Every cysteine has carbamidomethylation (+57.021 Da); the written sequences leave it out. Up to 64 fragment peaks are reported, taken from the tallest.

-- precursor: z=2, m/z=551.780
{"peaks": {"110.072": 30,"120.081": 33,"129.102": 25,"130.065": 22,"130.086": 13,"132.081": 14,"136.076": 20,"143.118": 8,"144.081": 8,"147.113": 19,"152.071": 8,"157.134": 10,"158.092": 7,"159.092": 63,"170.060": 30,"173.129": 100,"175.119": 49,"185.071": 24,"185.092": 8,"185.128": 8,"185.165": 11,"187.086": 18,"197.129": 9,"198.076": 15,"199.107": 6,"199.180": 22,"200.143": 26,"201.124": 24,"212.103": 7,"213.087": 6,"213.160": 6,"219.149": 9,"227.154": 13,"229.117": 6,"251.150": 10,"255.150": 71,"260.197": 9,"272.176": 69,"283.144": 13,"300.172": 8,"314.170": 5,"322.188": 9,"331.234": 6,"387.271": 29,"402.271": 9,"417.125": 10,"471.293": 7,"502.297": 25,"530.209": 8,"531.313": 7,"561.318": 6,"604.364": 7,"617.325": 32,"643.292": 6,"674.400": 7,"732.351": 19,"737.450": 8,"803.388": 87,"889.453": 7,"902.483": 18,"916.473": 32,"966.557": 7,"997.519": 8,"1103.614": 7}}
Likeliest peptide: WLADDDIVR (confidence 99%)
Modified residues: none | Molecular formula: C49H75N13O16 | Monoisotopic mass: 1101.5455 Da | Explained intensity: 35% | Bond coverage: 7 of 8 | Residues whose order the peaks leave open: I7-V8
Ion assignments:
| m/z | ion |
|---|---|
| 803.39 | y7 |
| 272.18 | a2 |
| 159.09 | W immonium |
| 175.12 | y1 |
| 916.47 | y8 |
| 617.33 | y5 |
| 387.27 | y3 |
| 502.30 | y4 |
| 732.35 | y6 |
| 417.13 | int(ADDD) |
| 300.17 | b2 |
| 158.09 | y1-17 |

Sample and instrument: Species listed for the study: Spodoptera frugiperda and Trichoplusia ni. Digested with trypsin. The peak lists were processed by MaxQuant, which moves fragments of known charge to their 1+ m/z.